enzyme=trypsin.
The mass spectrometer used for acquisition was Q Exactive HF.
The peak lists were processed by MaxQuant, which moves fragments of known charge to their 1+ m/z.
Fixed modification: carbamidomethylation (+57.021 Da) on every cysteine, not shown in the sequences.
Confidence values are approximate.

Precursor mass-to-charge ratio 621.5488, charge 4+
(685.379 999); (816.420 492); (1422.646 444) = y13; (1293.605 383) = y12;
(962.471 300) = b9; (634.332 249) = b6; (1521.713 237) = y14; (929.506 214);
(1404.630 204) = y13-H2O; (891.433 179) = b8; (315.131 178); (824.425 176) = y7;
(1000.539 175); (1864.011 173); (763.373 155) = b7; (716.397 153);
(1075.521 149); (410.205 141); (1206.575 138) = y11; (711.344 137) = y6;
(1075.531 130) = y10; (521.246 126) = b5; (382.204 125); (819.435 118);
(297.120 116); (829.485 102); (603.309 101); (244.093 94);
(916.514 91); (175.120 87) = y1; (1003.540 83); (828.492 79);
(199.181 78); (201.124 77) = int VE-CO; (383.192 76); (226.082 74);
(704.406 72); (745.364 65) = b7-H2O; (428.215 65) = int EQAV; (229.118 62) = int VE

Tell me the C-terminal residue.
R, arginine.

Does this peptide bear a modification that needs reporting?
No modifications to list.

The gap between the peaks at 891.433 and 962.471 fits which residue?
The spacing comes out at 71.038. That corresponds to alanine (A), residue mass 71.037.

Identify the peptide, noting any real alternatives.
HPQSALEQAVESMGGHLNAYTSR, confident

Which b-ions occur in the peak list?
b5, b6, b7, b8 and b9.

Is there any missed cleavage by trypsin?
Missed cleavages: none.

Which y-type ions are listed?
y1, y6, y7, y10, y11, y12, y13 and y14.

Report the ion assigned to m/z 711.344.
The ion at m/z 711.344 is y6, corresponding to the last 6 residues (NAYTSR), charge 1+.